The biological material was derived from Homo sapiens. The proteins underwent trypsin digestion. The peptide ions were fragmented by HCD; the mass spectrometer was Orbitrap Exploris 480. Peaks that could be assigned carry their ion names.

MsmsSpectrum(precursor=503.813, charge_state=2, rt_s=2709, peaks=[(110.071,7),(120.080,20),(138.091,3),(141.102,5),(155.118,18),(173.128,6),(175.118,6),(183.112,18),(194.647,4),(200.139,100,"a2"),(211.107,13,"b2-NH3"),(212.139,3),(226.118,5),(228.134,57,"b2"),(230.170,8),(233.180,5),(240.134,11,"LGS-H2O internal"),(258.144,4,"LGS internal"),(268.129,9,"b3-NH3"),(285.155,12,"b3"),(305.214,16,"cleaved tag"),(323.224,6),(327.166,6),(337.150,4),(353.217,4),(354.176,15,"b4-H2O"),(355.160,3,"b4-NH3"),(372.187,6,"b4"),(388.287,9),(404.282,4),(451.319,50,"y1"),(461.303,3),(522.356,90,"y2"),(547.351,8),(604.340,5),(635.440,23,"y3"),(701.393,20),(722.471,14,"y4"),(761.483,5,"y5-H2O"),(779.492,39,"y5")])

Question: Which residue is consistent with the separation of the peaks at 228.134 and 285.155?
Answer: It works out to 57.021, which fits glycine (G) (residue mass 57.021).

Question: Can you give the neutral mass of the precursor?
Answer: 1005.611 Da [(m/z − 1.00728) × 2].

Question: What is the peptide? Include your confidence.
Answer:
#1 NLGSIAK[+304.2071] (0.99)

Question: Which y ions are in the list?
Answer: y1, y2, y3, y4 and y5.

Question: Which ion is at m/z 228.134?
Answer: Identity of m/z 228.134: b2 - the first 2 residues (NL), charge 1+.